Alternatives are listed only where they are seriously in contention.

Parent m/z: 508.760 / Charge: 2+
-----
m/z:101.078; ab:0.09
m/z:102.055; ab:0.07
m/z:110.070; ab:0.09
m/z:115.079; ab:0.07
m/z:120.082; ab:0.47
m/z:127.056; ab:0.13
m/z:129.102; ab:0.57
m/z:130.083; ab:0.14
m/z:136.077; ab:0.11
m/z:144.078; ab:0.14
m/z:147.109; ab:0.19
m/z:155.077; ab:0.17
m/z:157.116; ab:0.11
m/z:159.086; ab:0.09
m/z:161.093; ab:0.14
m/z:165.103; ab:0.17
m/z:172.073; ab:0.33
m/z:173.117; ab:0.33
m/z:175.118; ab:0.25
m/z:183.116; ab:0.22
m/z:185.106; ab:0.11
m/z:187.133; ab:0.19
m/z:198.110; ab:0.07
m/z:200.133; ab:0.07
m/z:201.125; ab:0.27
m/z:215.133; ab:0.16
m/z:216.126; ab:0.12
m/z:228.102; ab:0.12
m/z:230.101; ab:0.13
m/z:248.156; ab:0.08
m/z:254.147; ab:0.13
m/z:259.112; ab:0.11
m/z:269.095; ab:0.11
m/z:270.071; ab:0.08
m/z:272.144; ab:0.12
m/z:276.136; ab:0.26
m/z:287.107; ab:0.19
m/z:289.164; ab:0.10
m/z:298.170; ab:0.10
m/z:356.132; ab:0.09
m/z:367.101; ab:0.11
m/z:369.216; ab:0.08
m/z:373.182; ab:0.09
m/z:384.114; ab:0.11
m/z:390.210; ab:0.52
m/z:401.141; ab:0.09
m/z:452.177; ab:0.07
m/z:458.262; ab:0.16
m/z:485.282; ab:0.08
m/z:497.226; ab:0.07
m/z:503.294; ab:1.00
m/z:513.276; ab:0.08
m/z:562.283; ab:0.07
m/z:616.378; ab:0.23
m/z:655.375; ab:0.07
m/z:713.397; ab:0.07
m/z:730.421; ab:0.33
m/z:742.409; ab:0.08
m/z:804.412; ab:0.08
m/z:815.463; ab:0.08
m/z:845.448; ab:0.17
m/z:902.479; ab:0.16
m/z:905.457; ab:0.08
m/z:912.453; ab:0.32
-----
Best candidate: NGDNILTNR
Probability: 0.99
Elemental formula: C40H69N15O16; Theoretical neutral mass: 1015.5047 Da; Explained intensity: 35%; Bonds covered: 8 of 8; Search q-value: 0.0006; Neutral mass: 1015.505 Da; Residues the ladder does not order: none
Peak annotations:
mz,ion
175.12,y1
289.16,y2
390.21,y3
503.29,y4
616.38,y5
730.42,y6
845.45,y7
902.48,y8
172.07,b2
401.14,b4
373.18,y3-NH3
485.28,y4-H2O
713.40,y6-NH3
270.07,b3-NH3
384.11,b4-NH3
144.08,a2
Probable co-eluting peptide: LSAASKPSIAA [z=2] - y2 161.09, b2 201.13, y5 458.26, b7 655.38, b8 742.41, y9 815.46

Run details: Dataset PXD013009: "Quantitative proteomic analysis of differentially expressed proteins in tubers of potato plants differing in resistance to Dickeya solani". Material from Solanum tuberosum was analysed. The study compares tuber proteomes of potato cultivars and diploid Solanum hybrid clones that are highly resistant or susceptible to the soft-rot bacterium Dickeya solani. Tubers were wounded and inoculated with bacteria, mock-inoculated with water, or left intact, and sampled 8 hours later for label-free proteomics. Recorded for this sample: material: tuber tissue. Enzyme: trypsin. These spectra were measured on Q Exactive.